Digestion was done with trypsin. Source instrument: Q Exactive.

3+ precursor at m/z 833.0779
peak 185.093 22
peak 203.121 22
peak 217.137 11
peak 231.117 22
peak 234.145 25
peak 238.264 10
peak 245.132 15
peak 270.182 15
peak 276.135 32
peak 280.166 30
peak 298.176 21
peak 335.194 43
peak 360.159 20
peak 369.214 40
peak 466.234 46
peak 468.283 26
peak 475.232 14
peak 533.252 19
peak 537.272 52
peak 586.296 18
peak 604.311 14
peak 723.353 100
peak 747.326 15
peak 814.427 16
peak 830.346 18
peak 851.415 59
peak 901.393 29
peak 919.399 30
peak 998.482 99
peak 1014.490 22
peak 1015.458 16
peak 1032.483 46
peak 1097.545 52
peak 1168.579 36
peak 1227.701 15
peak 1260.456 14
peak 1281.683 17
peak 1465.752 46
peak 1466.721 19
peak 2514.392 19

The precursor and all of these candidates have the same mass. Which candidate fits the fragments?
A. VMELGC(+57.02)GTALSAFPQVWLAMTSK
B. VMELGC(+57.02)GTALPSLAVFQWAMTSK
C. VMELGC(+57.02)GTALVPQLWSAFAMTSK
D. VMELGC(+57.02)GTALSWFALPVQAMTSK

Answer: B

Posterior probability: 0.99
Peak assignments: 185.09: PS internal, 203.12: a2, 231.12: b2, 234.15: y2, 276.14: FQ internal, 280.17: LPS-H2O internal, 298.18: LPS internal, 335.19: y3, 360.16: b3, 369.21: ALPS internal, 466.23: y4, 468.28: PSLAV internal, 533.25: FQWA internal, 537.27: y5, 723.35: y6, 747.33: b7, 830.35: b8-H2O, 851.42: y7, 901.39: b9-H2O, 919.40: b9, 998.48: y8, 1014.49: b10-H2O, 1032.48: b10, 1097.55: y9, 1168.58: y10, 1281.68: y11, 1465.75: y13